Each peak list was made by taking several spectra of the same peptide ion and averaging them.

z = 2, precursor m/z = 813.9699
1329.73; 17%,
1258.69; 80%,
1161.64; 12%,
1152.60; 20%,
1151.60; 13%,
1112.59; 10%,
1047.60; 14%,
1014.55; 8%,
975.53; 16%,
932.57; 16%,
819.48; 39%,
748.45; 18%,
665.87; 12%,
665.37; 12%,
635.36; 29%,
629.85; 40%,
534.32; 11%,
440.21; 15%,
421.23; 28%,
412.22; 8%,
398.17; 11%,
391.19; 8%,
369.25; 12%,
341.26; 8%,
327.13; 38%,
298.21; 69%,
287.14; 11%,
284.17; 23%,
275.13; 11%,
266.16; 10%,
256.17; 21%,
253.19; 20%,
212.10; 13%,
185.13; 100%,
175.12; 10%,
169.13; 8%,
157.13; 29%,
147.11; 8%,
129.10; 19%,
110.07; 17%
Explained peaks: {"110.07": "imm. H", "129.10": "y1-H2O", "147.11": "y1", "157.13": "a2", "185.13": "b2", "212.10": "internal PN", "256.17": "internal AIA", "266.16": "y2-H2O", "275.13": "internal HH", "284.17": "y2", "298.21": "b3", "327.13": "internal PND", "341.26": "a4", "369.25": "b4", "398.17": "internal APND", "421.23": "y3", "440.21": "internal PNDI", "534.32": "y4", "629.85": "y11 2+", "635.36": "y5", "665.37": "y12 2+", "665.87": "y12 2+ isotope", "748.45": "y6", "819.48": "y7", "932.57": "y8", "1047.60": "y9", "1161.64": "y10", "1258.69": "y11", "1329.73": "y12"}
Peptide candidates:
* IAIAPNDIAITLHHK (very strong)
Formula: C74H123N21O20; Monoisotopic mass: 1625.9253 Da; Explained intensity: 85%

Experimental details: Sample from Escherichia coli. These are HCD spectra.